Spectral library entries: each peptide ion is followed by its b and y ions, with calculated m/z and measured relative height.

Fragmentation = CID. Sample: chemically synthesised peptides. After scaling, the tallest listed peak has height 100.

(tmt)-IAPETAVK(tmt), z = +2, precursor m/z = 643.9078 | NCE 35
343.254:50% "b(1)"
376.276:34% "y(1)"
414.291:64% "b(2)"
437.266:1% "y(6) 2+"
472.784:2% "y(7) 2+"
475.344:14% "y(2)"
511.344:1% "b(3)"
546.381:8% "y(3)"
647.429:3% "y(4)"
741.434:7% "b(5)"
776.472:4% "y(5)"
812.472:15% "b(6)"
873.524:100% "y(6)"
911.540:20% "b(7)"
944.561:65% "y(7)"

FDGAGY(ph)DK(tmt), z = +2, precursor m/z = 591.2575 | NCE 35
263.103:8% "b(2)"
320.124:21% "b(3)"
376.276:32% "y(1)"
391.161:17% "b(4)"
396.181:20% "y(4) 2+"
431.699:12% "y(5) 2+"
448.183:5% "b(5)"
460.210:49% "y(6) 2+"
491.303:47% "y(2)"
517.723:16% "y(7) 2+"
691.212:14% "b(6)"
734.332:29% "y(3)"
791.354:100% "y(4)"
806.239:9% "b(7)"
862.391:8% "y(5)"
919.412:10% "y(6)"

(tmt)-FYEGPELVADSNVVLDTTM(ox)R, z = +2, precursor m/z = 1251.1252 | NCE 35
377.239:5% "b(1)"
524.250:14% "y(4)"
540.302:9% "b(2)"
639.277:4% "y(5)"
669.345:41% "b(3)"
726.366:13% "b(4)"
752.361:5% "y(6)"
823.419:1% "b(5)"
851.429:5% "y(7)"
888.446:2% "y(16) 2+"
950.498:3% "y(8)"
952.461:27% "b(6)"
1064.541:4% "y(9)"
1065.545:22% "b(7)"
1151.573:64% "y(10)"
1164.614:38% "b(8)"
1235.651:14% "b(9)"
1266.599:5% "y(11)"
1337.637:24% "y(12)"
1350.678:100% "b(10)"
1436.705:11% "y(13)"
1437.710:7% "b(11)"
1549.789:11% "y(14)"
1551.753:9% "b(12)"
1650.821:14% "b(13)"
1749.890:16% "b(14)"
1775.884:7% "y(16)"
1832.906:24% "y(17)"
1862.974:11% "b(15)"
1961.948:6% "y(18)"
1978.001:45% "b(16)"

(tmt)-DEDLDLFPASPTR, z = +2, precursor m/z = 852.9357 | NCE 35
345.197:12% "b(1)"
373.219:2% "y(3)"
460.251:16% "y(4)"
474.240:10% "b(2)"
531.289:7% "y(5)"
589.267:57% "b(3)"
628.341:34% "y(6)"
702.351:7% "b(4)"
775.410:13% "y(7)"
817.378:100% "b(5)"
888.494:99% "y(8)"
930.462:23% "b(6)"
1003.521:10% "y(9)"
1077.530:41% "b(7)"
1116.605:50% "y(10)"
1231.632:10% "y(11)"
1245.620:5% "b(9)"
1332.652:3% "b(10)"
1360.674:7% "y(12)"
1530.753:3% "b(12)"

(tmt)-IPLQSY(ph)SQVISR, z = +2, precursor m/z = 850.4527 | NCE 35
262.151:2% "y(2)"
343.254:39% "b(1)"
375.235:3% "y(3)"
440.307:1% "b(2)"
474.303:2% "y(4)"
553.391:6% "b(3)"
679.329:12% "y(11) 2+"
681.450:6% "b(4)"
689.394:2% "y(6)"
768.482:2% "b(5)"
932.424:3% "y(7)"
1019.456:9% "y(8)"
1226.602:2% "b(8)"
1260.598:6% "y(10)"
1325.670:6% "b(9)"
1357.651:100% "y(11)"
1438.754:5% "b(10)"